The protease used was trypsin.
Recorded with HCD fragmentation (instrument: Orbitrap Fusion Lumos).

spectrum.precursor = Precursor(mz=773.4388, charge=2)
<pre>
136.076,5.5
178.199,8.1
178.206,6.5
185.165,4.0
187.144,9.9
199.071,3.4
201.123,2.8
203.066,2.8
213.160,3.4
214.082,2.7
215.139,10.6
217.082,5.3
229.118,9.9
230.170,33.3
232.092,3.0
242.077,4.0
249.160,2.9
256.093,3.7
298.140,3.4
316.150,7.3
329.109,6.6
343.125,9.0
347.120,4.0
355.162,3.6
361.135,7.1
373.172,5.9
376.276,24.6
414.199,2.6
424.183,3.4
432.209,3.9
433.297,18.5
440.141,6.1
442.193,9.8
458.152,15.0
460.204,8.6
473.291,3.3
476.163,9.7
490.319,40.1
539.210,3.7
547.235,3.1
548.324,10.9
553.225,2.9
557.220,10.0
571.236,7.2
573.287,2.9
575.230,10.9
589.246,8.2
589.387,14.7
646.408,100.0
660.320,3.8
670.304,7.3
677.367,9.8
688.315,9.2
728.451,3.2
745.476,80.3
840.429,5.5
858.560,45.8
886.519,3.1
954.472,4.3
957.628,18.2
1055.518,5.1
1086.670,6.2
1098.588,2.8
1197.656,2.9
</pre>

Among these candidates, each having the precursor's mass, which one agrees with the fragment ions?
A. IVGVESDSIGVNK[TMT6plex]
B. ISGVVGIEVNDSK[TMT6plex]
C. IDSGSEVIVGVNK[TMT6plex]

C: IDSGSEVIVGVNK[TMT6plex].

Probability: 0.99
Peaks accounted for: 185.165: int VI-CO | 199.071: int SE-H2O | 201.123: a2 | 203.066: int DS | 213.160: int VI | 214.082: int SGS-H2O | 217.082: int SE | 229.118: b2 | 230.170: whole tag | 232.092: int SGS | 298.140: b3-H2O | 316.150: b3 | 347.120: int DSGS | 355.162: b4-H2O | 361.135: int SGSE | 373.172: b4 | 376.276: y1 | 432.209: a5 | 442.193: b5-H2O | 460.204: b5 | 473.291: y2-NH3 | 490.319: y2 | 571.236: b6-H2O | 589.246: b6 | 589.387: y3 | 646.408: y4 | 660.320: a7 | 670.304: b7-H2O | 688.315: b7 | 728.451: y5-NH3 | 745.476: y5 | 858.560: y6 | 957.628: y7 | 1086.670: y8